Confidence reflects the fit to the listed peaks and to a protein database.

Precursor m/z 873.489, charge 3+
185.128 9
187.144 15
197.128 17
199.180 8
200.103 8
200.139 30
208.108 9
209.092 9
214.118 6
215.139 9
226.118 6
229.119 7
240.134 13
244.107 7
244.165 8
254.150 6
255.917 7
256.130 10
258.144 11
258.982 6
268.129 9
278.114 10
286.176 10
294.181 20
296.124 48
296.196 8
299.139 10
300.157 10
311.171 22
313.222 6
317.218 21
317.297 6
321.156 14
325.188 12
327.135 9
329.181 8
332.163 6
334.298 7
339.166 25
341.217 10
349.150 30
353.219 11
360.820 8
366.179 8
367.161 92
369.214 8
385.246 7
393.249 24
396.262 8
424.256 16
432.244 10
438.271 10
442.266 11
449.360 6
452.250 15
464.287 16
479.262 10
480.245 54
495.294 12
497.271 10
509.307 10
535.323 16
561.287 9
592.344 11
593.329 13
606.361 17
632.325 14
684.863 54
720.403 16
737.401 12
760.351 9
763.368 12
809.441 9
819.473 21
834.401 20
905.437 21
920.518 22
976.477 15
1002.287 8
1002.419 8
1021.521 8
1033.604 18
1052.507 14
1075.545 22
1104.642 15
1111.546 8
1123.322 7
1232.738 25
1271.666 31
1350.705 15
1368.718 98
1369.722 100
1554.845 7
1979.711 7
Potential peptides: {"QPSALIAGVTIAKPPVVAAAMAEDGIK": "secure, 99%"}
Molecular formula: C117H200N30O35S
Calculated monoisotopic mass: 2617.4513 Da
Explained intensity: 72%
Backbone bonds with an ion: 13 of 26
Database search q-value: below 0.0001
Protein's organism: Chlorobaculum tepidum
Residues the ladder does not order: Q1-P2, S3-L5, I6-K13, P15-V16, G25-K27
Assignments: internal AL (185.128) | internal TI-CO (187.144) | internal PV (197.128) | internal AK (200.139) | b2-H2O (208.108) | b2-NH3 (209.092) | internal AAA (214.118) | internal TI (215.139) | b2 (226.118) | internal GVT-H2O (240.134) | internal PSA (256.130) | internal GVT (258.144) | internal TIA (286.176) | internal PPV (294.181) | b3-NH3 (296.124) | internal PVV (296.196) | internal IAK (313.222) | y3 (317.218) | internal AGVT (329.181) | internal IAGV (341.217) | b4-H2O (366.179) | b4-NH3 (367.161) | internal PSAL (369.214) | internal SALI (385.246) | internal PPVV (393.249) | y4 (432.244) | internal PVVAA (438.271) | internal PPVVA (464.287) | b5-H2O (479.262) | b5-NH3 (480.245) | b5 (497.271) | internal PVVAAA (509.307) | internal PPVVAA (535.323) | y5 (561.287) | b6-H2O (592.344) | b6-NH3 (593.329) | y6 (632.325) | y14²⁺ (684.863) | b8-H2O (720.403) | y7 (763.368) | b9-H2O (819.473) | y8 (834.401) | y9 (905.437) | b10-H2O (920.518) | y10 (976.477) | b11-H2O (1033.604) | y11 (1075.545) | b12-H2O (1104.642) | b13-H2O (1232.738) | y13 (1271.666) | y14-H2O (1350.705) | y14 (1368.718) | y14 M+1 (1369.722)

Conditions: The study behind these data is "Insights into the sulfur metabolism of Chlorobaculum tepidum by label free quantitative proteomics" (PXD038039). The sample was prepared from Chlorobaculum tepidum TLS. Recorded for this sample: material: whole cell lysate; time: 40 hours post incubation. Protein cleavage by trypsin. The data were collected using HCD fragmentation.